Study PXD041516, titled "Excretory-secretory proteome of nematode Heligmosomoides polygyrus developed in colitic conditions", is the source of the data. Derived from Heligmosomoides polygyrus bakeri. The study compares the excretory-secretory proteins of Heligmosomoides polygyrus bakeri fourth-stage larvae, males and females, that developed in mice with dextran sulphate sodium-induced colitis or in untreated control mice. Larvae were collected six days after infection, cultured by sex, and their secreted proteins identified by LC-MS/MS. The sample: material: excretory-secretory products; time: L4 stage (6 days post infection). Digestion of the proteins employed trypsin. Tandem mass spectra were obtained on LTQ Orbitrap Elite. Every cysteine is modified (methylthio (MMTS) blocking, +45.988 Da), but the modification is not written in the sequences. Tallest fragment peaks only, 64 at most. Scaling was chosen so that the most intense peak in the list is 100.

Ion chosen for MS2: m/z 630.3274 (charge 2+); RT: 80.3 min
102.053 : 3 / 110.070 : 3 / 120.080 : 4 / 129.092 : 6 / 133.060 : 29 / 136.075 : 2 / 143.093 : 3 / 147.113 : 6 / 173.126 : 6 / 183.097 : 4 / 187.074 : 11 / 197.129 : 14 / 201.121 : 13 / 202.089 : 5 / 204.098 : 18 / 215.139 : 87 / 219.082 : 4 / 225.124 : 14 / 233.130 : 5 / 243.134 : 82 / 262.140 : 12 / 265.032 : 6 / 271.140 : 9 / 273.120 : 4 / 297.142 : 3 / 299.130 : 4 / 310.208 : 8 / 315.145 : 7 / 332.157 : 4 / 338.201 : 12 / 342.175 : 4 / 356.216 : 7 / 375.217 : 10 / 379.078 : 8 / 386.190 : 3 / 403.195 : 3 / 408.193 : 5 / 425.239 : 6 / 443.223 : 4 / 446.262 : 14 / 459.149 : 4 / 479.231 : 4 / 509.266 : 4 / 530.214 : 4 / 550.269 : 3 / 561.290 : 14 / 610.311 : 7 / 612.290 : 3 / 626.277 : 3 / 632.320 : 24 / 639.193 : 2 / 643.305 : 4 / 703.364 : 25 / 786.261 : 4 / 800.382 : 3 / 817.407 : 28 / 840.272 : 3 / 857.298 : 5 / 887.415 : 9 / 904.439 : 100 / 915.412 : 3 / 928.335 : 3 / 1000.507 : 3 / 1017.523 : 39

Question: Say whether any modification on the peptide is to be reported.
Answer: No, none to report.

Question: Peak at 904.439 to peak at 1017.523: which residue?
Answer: The match is leucine or isoleucine (L/I): gap 113.084, residue mass 113.084.

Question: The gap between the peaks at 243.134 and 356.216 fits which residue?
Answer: Gap: 113.082 | Match: leucine or isoleucine (L/I) | Residue mass: 113.084

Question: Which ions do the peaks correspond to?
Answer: {"102.053": "a1", "147.113": "y1", "215.139": "a2", "225.124": "b2-18", "243.134": "b2", "262.140": "y2", "273.120": "int SNA", "356.216": "b3", "425.239": "b4-18", "446.262": "y4", "509.266": "y10^2", "561.290": "y5", "703.364": "y7", "800.382": "y8-17", "817.407": "y8", "887.415": "y9-17", "904.439": "y9", "1017.523": "y10"}

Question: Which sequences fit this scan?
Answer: ELISNAADALDK [0.99]

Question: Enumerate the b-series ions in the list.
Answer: b2 and b3.